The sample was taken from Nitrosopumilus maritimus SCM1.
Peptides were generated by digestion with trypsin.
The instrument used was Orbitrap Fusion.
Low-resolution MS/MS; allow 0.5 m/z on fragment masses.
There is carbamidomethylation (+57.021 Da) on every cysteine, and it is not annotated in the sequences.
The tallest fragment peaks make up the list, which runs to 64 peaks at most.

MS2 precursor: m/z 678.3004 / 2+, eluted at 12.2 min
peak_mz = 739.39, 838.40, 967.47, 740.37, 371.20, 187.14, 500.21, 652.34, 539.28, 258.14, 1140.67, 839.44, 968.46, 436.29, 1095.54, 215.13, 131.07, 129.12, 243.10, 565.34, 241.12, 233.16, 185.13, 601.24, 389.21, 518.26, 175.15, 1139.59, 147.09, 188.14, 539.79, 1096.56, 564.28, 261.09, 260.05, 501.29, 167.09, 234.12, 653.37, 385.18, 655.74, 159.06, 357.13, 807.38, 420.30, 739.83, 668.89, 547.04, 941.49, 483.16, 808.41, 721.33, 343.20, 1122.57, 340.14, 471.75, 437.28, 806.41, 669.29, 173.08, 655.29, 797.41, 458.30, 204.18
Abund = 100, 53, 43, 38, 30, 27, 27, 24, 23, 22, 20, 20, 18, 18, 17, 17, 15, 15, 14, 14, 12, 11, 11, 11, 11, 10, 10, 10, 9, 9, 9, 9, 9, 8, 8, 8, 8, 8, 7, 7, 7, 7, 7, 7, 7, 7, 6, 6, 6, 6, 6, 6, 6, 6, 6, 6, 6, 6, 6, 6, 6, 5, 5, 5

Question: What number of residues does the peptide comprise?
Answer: It has 12 residues.

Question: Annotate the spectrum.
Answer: 175.15 = y1; 436.29 = y4; 565.34 = y5; 652.34 = y6; 739.39 = y7; 838.40 = y8; 967.47 = y9; 1095.54 = y10; 261.09 = b2; 389.21 = b3; 518.26 = b4; 721.33 = y7-H2O; 539.28 = y10-H2O++; 243.10 = b2-H2O; 371.20 = b3-H2O; 500.21 = b4-H2O; 233.16 = a2; 669.29 = precursor-H2O++; 437.28 = y4 M+1; 653.37 = y6 M+1; 839.44 = y8 M+1; 968.46 = y9 M+1; 1096.56 = y10 M+1

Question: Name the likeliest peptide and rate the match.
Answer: EMQEVSSEGGFR
Match probability: 0.99
Runners-up: -